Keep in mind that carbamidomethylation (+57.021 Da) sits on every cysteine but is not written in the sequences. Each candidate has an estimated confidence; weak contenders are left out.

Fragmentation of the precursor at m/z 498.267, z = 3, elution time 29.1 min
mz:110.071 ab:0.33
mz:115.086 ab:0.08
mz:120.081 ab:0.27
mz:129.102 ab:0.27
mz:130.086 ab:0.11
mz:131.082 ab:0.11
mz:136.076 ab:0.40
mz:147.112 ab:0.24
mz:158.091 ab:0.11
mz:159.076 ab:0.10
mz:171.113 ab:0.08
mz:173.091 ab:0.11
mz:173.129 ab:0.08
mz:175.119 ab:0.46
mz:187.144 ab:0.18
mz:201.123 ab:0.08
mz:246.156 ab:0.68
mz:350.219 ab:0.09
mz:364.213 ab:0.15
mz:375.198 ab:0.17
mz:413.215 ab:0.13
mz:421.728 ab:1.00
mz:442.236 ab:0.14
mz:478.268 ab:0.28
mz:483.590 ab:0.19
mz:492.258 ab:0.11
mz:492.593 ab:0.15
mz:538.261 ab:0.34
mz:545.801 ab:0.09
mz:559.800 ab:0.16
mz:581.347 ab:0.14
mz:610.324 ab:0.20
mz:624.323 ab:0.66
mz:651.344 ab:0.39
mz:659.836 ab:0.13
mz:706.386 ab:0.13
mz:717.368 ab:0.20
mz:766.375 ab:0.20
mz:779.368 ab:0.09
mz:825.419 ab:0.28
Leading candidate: RRLTAEDLYEAR, 99%
Share of listed intensity explained: 66%; Backbone bonds with an ion: 6 of 11; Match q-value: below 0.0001; Source protein: Plectin (Plec, Q9QXS1); Species: Mus musculus
Identified fragments: {"136.076": "immonium Y", "158.091": "y1-NH3", "173.091": "internal TA", "175.119": "y1", "246.156": "y2", "364.213": "b6²⁺", "375.198": "y3", "413.215": "b7-NH3²⁺", "421.728": "b7²⁺", "478.268": "b8²⁺", "492.258": "p-H2O³⁺", "492.593": "p-NH3³⁺", "538.261": "y4", "559.800": "b9²⁺", "581.347": "b5-NH3", "624.323": "b10²⁺", "651.344": "y5", "659.836": "b11²⁺", "766.375": "y6", "825.419": "b7-NH3"}

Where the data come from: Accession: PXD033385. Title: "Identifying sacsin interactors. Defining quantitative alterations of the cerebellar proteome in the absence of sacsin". The study covers Homo sapiens and Mus musculus. Conditions of this sample: strain: C57BL/6; material: cerebellum; genotype: Sacs knockout; extract: whole tissue lysate (8 M urea); method: Orbitrap Exploris 480. Digestion of the proteins employed trypsin. Fragmentation: HCD.